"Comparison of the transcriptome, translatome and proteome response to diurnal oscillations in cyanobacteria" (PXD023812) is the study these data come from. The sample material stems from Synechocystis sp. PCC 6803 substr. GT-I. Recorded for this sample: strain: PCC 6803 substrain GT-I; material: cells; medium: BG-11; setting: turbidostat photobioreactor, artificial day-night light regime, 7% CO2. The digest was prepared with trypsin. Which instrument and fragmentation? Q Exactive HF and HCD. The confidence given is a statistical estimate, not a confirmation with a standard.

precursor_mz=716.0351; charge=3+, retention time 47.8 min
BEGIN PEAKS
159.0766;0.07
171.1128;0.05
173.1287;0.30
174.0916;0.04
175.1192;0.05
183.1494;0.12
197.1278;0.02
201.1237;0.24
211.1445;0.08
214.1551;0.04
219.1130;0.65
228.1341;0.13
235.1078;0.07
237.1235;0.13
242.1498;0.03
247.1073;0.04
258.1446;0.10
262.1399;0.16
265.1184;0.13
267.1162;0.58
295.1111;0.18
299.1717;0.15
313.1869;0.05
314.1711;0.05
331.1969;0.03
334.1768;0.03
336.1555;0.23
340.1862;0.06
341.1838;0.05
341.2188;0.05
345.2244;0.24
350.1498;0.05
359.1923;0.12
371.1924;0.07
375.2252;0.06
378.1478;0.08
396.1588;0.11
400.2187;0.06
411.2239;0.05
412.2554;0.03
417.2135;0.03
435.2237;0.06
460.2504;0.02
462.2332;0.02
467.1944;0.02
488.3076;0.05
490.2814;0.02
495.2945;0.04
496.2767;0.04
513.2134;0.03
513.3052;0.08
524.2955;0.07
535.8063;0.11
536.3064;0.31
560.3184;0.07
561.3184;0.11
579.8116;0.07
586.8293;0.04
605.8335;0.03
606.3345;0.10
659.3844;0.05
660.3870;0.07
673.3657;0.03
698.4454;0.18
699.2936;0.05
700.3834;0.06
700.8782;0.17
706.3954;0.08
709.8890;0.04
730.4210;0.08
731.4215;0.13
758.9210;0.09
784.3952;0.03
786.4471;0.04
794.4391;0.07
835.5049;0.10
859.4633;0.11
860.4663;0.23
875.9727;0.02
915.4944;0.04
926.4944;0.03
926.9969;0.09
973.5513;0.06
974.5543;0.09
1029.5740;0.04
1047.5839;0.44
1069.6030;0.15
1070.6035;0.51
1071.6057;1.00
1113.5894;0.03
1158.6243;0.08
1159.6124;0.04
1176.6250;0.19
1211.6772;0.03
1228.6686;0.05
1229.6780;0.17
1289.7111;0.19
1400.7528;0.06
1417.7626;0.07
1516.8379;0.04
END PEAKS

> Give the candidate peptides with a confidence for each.
1. YMTYAVQIEPDHPILIDK (prob. 0.99)

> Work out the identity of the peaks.
y2 (262.1399), a2 (267.1162), b2 (295.1111), int. AVQ (299.1717), int. YAV (334.1768), int. TYA (336.1555), int. IEP (340.1862), int. VQI (341.2188), int. QIE (371.1924), y3 (375.2252), b3-H2O (378.1478), b3 (396.1588), int. AVQI (412.2554), int. TYAV (435.2237), int. YAVQ (462.2332), int. MTYA (467.1944), y4 (488.3076), y9^2+ (524.2955), y10-H2O^2+ (579.8116), int. PDHPIL (673.3657), y6 (698.4454), y12-H2O^2+ (700.3834), y12-NH3^2+ (700.8782), y13^2+ (758.9210), y14^2+ (794.4391), y7 (835.5049), y15^2+ (875.9727), y16^2+ (926.4944), y9-H2O (1029.5740), y9 (1047.5839), y10-H2O (1158.6243), y10 (1176.6250), y11 (1289.7111), y12-NH3 (1400.7528), y12 (1417.7626), y13 (1516.8379)

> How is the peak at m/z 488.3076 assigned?
m/z 488.3076 is labelled y4, which refers to the last 4 residues (LIDK), charge 1+.

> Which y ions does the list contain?
y2, y3, y4, y6, y7, y9, y10, y11, y12, y13, y14, y15 and y16.

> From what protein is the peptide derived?
Carbamoyl phosphate synthase large chain (carB, Q55756), residues 744 to 761.

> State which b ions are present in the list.
b2 and b3.